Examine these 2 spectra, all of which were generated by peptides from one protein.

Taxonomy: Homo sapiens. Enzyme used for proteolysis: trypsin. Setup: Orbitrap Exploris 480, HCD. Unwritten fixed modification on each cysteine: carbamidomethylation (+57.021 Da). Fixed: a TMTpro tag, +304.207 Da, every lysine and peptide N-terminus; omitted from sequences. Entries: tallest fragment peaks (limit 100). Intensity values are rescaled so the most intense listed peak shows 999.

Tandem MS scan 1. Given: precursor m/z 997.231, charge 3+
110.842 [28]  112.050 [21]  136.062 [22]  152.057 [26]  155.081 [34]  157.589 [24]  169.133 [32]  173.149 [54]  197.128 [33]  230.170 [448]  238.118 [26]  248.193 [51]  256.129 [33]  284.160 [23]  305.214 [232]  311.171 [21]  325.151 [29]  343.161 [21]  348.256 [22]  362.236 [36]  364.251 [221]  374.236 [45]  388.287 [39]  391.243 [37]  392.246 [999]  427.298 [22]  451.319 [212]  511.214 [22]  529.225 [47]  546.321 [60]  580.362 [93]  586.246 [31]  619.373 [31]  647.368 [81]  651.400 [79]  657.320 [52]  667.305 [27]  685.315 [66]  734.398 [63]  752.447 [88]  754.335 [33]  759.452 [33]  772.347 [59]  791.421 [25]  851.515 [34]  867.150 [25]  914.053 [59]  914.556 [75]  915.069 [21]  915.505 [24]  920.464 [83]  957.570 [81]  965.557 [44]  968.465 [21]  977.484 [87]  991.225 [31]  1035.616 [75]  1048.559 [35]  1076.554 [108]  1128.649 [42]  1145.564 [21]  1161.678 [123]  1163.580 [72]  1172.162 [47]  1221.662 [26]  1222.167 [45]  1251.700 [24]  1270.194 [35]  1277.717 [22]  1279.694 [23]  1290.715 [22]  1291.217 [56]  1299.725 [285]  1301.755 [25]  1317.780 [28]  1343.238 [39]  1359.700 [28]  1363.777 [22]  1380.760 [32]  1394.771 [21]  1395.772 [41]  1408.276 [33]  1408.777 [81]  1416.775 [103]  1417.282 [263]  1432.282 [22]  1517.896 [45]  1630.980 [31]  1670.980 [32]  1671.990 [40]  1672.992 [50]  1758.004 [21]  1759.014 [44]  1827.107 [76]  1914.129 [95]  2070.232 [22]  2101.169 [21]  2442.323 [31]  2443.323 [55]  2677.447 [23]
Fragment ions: 392.246: b1+; 1299.725: y23++; 305.214: intact tag; 364.251: a1+; 451.319: y1+; 1161.678: y8+; 1076.554: b9+; 1914.129: y15+; 580.362: y2+; 752.447: y4+; 977.484: b8+; 920.464: b7+; 957.570: y15++; 647.368: b4+; 651.400: y3+; 1827.107: y14+; 1035.616: y17++; 914.556: y14++ isotope; 1163.580: b10+; 734.398: b5+; 546.321: b3+; 914.053: y14++; 1291.217: y23-NH3++; 529.225: int PGTSGE; 1172.162: y20++; 1517.896: y11+; 965.557: y6+; 1128.649: y19++; 1270.194: b23++; 1048.559: a9+; 155.081: int PG; 851.515: y5+; 759.452: y11++; 256.129: int PGT; 197.128: int PV; 169.133: int PV-CO; 619.373: a4+; 1630.980: y12+; 991.225: p-H2O+++; 1317.780: y9+; 1359.700: b12+; 238.118: int PGT-H2O; 791.421: b6+; 284.160: int VSP; 1290.715: y23-H2O++; 2070.232: y17+; 343.161: int PGTS; 311.171: int PVN
Top hit: SPGTSGEGVSPVITVRPVNVTAEK
Estimated confidence: near certain
Close rivals: nothing close

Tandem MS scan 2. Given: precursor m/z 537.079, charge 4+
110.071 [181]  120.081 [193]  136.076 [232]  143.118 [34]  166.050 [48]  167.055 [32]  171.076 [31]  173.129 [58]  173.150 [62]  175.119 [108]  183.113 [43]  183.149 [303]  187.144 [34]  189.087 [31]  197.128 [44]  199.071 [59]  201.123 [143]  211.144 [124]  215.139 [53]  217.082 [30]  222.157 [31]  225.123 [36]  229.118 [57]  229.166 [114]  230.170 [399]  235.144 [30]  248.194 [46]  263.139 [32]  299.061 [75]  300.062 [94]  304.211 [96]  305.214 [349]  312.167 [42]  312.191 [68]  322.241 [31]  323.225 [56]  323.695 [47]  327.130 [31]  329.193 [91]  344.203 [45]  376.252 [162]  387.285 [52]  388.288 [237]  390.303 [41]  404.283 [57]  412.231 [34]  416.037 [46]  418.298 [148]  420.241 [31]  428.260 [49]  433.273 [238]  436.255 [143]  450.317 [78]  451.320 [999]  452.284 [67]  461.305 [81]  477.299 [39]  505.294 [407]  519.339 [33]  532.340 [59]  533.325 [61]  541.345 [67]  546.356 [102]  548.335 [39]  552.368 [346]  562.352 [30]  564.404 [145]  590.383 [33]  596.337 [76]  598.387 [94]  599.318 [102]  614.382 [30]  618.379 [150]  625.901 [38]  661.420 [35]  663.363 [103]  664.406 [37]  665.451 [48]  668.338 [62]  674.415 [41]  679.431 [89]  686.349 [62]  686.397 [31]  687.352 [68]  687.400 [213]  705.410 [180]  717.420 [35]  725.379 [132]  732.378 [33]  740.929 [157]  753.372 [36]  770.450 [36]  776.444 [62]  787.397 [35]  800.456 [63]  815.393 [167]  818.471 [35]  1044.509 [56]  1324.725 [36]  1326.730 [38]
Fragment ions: 451.320: y1+; 505.294: b2+; 305.214: intact tag; 552.368: y2+; 687.400: b4-H2O+; 705.410: b4+; 376.252: b1+; 740.929: b8++; 618.379: b3+; 663.363: int KDD; 776.444: int LKDD; 665.451: y3+; 674.415: b7-H2O++; 477.299: a2+; 625.901: b6++; 664.406: y6++; 661.420: int LKD; 590.383: a3+
Top hit: AELSLKDDLTK
Estimated confidence: near certain
Close rivals: nothing close

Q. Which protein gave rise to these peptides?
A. Filamin-A-interacting protein 1 (FILIP1, Q7Z7B0).

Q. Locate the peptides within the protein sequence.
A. AELSLKDDLTK (490-500), SPGTSGEGVSPVITVRPVNVTAEK (1078-1101).

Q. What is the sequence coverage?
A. 35 of 1213 residues; coverage 3%.